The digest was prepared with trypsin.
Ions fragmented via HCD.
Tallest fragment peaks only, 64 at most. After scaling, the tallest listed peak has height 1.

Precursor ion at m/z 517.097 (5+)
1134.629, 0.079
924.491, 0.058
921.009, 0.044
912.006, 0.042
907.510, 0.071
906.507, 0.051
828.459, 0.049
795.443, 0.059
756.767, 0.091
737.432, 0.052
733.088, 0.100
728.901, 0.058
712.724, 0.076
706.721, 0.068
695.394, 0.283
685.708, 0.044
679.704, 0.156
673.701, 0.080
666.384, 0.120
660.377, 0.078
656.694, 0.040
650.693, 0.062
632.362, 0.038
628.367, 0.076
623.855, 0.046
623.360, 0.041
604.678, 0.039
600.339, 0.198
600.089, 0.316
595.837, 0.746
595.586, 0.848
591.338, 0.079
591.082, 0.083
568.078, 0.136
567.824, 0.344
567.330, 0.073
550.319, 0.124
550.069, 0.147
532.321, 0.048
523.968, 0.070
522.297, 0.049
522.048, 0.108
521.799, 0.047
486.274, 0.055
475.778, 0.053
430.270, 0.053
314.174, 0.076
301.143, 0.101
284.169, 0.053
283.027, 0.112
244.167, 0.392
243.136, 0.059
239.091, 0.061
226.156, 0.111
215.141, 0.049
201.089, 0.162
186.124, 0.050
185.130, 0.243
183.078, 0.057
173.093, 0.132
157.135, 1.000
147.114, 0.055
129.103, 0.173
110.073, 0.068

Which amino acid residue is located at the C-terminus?
Lysine, symbol K.

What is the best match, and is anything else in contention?
AIEALSGKIELHGKPIEVEHSVPK (prob. 99%)

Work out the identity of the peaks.
110.073 H immonium | 129.103 y1-H2O | 147.114 y1 | 157.135 a2 | 185.130 b2 | 226.156 y2-H2O | 244.167 y2 | 284.169 y5(2+) | 314.174 b3 | 430.270 y4 | 486.274 y13(3+) | 523.968 y14(3+) | 567.330 y5 | 604.678 y16(3+) | 660.377 b13(2+) | 666.384 y18(3+) | 695.394 y19(3+) | 728.901 y13(2+) | 733.088 y20(3+) | 756.767 y21(3+) | 795.443 y7 | 906.507 y16(2+) | 924.491 y8 | 1134.629 y10

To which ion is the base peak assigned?
Identity of m/z 157.135: a2 - the first 2 residues (AI), charge 1+, minus CO.